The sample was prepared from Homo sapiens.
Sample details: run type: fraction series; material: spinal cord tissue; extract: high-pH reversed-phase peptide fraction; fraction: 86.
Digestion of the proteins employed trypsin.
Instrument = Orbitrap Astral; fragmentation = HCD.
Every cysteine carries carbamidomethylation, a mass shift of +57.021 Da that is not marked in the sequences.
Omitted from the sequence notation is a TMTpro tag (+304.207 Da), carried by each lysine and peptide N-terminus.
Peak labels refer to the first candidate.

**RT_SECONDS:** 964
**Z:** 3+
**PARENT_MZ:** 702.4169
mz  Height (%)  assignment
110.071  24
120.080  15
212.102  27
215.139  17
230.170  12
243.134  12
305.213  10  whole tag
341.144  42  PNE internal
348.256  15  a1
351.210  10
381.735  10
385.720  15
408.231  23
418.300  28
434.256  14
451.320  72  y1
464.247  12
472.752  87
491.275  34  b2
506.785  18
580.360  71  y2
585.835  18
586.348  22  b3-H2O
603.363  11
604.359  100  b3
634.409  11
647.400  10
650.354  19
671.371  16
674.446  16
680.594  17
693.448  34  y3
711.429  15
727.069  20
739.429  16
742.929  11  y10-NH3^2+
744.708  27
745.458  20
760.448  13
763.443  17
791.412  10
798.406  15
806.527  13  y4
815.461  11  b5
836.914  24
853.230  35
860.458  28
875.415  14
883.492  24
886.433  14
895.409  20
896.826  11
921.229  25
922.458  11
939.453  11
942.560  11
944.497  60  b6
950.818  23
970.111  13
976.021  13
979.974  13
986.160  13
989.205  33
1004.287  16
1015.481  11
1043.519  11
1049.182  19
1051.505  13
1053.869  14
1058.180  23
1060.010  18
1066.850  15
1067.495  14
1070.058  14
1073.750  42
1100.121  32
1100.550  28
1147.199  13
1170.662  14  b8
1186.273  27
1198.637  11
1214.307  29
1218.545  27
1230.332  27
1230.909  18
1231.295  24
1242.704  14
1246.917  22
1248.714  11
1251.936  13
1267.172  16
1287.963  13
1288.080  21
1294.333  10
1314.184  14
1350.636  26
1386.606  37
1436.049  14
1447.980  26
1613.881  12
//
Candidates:
#1 ADLPNELIELLEK, 0.99
Modified residues: only the fixed ones; Molecular formula: C83[13C]14H163N17[15N]4O29; Theoretical neutral mass: 2104.2277 Da; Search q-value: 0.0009